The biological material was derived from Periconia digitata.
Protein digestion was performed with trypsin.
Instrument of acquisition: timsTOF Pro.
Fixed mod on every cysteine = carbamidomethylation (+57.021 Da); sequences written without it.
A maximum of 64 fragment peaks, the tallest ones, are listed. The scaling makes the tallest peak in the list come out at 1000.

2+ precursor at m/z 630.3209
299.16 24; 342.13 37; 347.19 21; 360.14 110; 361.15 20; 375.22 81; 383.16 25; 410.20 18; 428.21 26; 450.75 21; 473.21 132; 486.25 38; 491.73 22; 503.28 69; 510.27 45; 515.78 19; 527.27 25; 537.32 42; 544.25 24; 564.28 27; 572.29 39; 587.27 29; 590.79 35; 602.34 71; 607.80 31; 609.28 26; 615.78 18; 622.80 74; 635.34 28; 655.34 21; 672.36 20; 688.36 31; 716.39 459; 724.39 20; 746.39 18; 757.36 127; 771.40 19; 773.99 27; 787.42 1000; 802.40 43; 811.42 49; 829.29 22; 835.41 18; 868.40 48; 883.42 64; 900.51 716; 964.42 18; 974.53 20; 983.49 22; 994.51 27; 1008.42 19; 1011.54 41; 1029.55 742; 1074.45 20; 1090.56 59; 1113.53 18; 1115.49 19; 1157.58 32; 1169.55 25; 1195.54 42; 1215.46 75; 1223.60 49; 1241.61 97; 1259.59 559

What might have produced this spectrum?
TEELANVQLDK - 0.99

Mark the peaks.
342.13	b3-H2O+
360.14	b3+
375.22	y3+
428.21	int. ELAN
450.75	y8++
473.21	b4+
486.25	y4-NH3+
503.28	y4+
544.25	b5+
602.34	y5+
716.39	y6+
757.36	b7+
787.42	y7+
868.40	b8-NH3+
900.51	y8+
1011.54	y9-H2O+
1029.55	y9+
1113.53	b10+

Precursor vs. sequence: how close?
Error in ppm: -10.5 (calculated m/z 630.3275).

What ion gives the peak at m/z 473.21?
The signal at m/z 473.21 is annotated b4+: the first 4 residues (TEEL), charge 1+.

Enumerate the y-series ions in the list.
y3, y4, y5, y6, y7, y8 and y9.

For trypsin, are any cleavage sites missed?
Zero.